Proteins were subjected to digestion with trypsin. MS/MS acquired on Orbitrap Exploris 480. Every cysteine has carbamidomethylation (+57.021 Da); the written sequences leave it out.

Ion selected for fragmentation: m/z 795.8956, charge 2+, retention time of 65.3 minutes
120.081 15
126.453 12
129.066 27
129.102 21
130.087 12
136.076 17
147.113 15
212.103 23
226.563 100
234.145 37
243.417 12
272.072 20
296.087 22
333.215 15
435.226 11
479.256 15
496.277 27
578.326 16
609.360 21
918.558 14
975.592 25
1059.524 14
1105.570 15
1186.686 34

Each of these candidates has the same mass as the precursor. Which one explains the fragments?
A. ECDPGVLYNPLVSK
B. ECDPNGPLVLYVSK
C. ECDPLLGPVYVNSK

Option B.

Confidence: 0.99
Fragment ions:
ion	m/z
y2	234.145
y11	1186.686
y4	496.277
y9	975.592
int(PN)	212.103
y5	609.360
y1-H2O	129.102
b2-H2O	272.072
Y immonium	136.076
y1	147.113
y4-NH3	479.256
y3	333.215
y8	918.558
y1-NH3	130.087